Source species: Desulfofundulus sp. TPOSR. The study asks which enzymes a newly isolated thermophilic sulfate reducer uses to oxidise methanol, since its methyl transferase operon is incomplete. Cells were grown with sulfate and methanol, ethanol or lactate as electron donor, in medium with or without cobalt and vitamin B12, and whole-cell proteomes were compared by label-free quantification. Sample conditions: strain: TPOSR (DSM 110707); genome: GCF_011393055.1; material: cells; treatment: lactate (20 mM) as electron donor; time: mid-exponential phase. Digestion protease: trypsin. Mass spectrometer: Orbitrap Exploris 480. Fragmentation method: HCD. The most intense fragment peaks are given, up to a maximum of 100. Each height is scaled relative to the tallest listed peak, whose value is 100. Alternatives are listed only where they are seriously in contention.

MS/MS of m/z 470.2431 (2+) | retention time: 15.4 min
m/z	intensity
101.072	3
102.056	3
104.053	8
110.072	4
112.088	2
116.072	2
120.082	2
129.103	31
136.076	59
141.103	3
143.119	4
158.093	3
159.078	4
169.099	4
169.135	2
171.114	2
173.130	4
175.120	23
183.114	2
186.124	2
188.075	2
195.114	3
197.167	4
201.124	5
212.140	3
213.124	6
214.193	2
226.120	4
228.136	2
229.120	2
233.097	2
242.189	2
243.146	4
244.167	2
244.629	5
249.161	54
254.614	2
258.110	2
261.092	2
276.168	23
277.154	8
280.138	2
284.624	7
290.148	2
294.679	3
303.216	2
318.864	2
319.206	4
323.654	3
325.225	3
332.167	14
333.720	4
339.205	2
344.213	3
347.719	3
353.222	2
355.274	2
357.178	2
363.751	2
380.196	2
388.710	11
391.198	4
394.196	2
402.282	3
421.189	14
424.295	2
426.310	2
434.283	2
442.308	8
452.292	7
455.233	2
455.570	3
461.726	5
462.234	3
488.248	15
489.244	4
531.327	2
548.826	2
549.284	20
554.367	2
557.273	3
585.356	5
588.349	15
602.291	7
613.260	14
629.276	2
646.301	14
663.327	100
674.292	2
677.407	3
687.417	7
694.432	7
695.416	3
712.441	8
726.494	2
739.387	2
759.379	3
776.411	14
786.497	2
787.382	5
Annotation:
175.120: y(1) +R
290.148: y(2) +D
421.189: y(3) +M
549.284: y(4) +K
663.327: y(5) +N
332.167: y(5) 2+
776.411: y(6) +I
388.710: y(6) 2+
277.154: b(2) +YI
391.198: b(3) +N
158.093: y(1)-NH3
646.301: y(5)-NH3
323.654: y(5)-NH3 2+
759.379: y(6)-NH3
380.196: y(6)-NH3 2+
249.161: a(2)
461.726: p-NH3 2+
228.136: int IN
243.146: int NK
104.053: Imm-M
112.088: Imm-R-NH3
136.076: Imm-Y
Sequence: YINKMDR (confidence 99%)
Mods: none
Chemical formula: C40H66N12O12S
Calculated monoisotopic mass: 938.4644 Da
Intensity explained: 53%
Bonds covered: 6 of 6
Neutral mass: 938.472 Da
Residues the ladder does not order: none